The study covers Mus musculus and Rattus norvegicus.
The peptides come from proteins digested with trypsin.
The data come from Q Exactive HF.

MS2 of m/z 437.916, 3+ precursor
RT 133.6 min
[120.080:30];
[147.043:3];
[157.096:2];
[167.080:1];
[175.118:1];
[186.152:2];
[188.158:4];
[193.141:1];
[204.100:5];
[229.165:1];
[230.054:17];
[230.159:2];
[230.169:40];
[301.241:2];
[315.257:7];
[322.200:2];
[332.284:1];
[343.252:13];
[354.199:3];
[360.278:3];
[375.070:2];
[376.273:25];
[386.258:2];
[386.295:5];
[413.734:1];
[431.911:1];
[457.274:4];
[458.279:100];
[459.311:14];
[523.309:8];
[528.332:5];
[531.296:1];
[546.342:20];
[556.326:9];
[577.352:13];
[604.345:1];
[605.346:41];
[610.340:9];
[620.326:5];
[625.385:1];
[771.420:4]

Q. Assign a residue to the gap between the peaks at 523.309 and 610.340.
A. A difference of 87.031 is observed; it matches serine (S), residue mass 87.032.

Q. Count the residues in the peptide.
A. 7 amino acid residues.

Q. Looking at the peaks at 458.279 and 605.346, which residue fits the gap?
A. Here the gap is 147.067, a match for phenylalanine (F) with its residue mass of 147.068.

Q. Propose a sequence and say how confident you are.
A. [+229.1629]-LDFPSM[+15.9949]K[+229.1629] (confidence 0.99)

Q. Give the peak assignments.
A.
458.279  b2
605.346  b3
230.169  whole tag
120.080  imm F
376.273  y1
546.342  y3-64
459.311  y2-64
343.252  b1
577.352  a3
610.340  y3
523.309  y2
315.257  a1
771.420  b5-18
354.199  y4^2
322.200  y4-64^2
431.911  prec-18^3

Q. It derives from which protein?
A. Lactoylglutathione lyase (Glo1, Q6P7Q4, Rattus norvegicus), residues 61 to 67.